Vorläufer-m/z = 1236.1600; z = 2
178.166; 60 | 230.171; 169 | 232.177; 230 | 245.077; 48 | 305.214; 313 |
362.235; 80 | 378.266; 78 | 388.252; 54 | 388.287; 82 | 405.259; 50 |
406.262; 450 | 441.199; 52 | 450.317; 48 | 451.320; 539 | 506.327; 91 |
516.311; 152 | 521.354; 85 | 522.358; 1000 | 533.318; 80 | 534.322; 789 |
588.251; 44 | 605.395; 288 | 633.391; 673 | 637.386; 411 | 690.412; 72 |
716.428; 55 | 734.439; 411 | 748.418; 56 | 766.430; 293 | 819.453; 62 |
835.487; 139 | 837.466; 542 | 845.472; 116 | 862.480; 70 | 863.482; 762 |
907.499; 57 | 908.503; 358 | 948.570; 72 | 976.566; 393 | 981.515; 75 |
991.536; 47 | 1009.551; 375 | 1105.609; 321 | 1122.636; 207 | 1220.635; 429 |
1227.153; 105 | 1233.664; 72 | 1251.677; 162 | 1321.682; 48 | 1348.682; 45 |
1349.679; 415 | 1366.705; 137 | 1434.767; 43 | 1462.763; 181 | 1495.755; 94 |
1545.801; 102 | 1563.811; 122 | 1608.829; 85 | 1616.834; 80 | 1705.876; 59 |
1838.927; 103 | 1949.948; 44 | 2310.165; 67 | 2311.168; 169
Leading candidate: (+304.21)-TQVTELEDELTAAEDAK(+304.21)
Reliability: 0.99
Mods: a TMTpro tag on the N-terminus and a TMTpro tag on K17
Formula: C93[13C]14H177N21[15N]4O40
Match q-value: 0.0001
Source protein: Myosin-14 (Myh14, Q6URW6)
Taxon: Mus musculus
Measured neutral mass: 2470.305 Da
Order not shown by the fragments: none
Peak assignments:
- y2, 522.358
- b2, 534.322
- b5, 863.482
- b3, 633.391
- y5, 837.466
- y1, 451.320
- b1, 406.262
- b8, 1220.635
- b9, 1349.679
- y3, 637.386
- b4, 734.439
- b6, 976.566
- y7, 1009.551
- y6, 908.503
- b7, 1105.609
- whole tag, 305.214
- y4, 766.430
- a3, 605.395
- y8, 1122.636
- b10, 1462.763
- y9, 1251.677
- b2-H2O, 516.311
- a5, 835.487
- y10, 1366.705
- b11, 1563.811
- b5-H2O, 845.472
- parent-H2O^2+, 1227.153
- y14, 1838.927
- b11-H2O, 1545.801
- y11, 1495.755
- a2, 506.327
- y12, 1608.829
- b12-H2O, 1616.834
- a1, 378.266
- a6, 948.570
- y9-H2O, 1233.664
- y5-H2O, 819.453
- b13, 1705.876
- y4-H2O, 748.418
- b4-H2O, 716.428
- a9, 1321.682
- internal ED, 245.077
- y7-H2O, 991.536
- y10-H2O, 1348.682
- b15, 1949.948
- a10, 1434.767

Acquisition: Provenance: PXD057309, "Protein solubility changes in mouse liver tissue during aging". The sample originates from Mus musculus. Conditions of this sample: run type: fraction series; material: liver; fraction: 15. Protease for the digest: trypsin. Spectra were acquired by HCD fragmentation; the instrument was Orbitrap Exploris 480.